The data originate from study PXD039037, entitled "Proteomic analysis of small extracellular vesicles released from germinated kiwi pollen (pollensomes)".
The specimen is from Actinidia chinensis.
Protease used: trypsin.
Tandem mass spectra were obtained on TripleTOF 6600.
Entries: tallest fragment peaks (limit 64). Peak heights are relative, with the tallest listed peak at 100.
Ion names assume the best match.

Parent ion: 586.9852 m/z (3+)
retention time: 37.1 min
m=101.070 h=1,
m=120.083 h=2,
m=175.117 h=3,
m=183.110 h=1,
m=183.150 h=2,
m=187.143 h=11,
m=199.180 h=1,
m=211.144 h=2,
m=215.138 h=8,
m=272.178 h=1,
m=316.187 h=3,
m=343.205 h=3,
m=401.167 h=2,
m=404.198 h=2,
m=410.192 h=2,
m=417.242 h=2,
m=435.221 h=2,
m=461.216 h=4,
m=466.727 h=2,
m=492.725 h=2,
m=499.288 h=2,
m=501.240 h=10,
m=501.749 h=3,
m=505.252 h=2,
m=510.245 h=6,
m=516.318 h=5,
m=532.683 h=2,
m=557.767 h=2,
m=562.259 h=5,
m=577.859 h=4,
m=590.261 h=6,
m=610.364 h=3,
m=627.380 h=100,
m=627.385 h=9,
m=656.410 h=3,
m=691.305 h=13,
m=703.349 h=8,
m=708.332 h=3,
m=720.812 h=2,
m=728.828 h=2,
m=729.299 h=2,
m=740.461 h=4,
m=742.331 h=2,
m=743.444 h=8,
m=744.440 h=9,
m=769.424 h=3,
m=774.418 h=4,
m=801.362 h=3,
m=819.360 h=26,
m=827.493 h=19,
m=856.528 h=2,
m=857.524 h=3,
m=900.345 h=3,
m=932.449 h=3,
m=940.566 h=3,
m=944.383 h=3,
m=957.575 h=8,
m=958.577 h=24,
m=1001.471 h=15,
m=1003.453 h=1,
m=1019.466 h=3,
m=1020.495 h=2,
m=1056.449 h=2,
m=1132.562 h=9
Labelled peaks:
- 627.380: y5
- 819.360: b6
- 827.493: y7
- 1001.471: b8-H2O
- 691.305: b5
- 501.240: b8-H2O²⁺
- 1132.562: b9
- 510.245: b8²⁺
- 562.259: b4
- 740.461: y6
- 932.449: b7
- 1019.466: b8
- 801.362: b6-H2O
- 940.566: y8
- 175.117: y1
- 610.364: y5-NH3
- 120.083: imm(F)
- 410.192: b6²⁺
- 211.144: int IP
- 417.242: y3
- 183.150: int IP-CO
- 466.727: b7²⁺
- 101.070: imm(Q)
Putative IDs:
1. REEFEQISIPILER - 99%
Molecular formula: C78H127N21O25
Calculated mass: 1757.9312 Da
Intensity explained: 58%
Bonds covered: 8 of 13
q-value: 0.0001
Order not fixed by the main ion series: R1-F4, P10-I11, L12-E13
Looks chimeric with: TITLSSLIAPR [z=2] - b2 215.138, b3 316.187, y3 343.205, y6 656.410, y9 957.575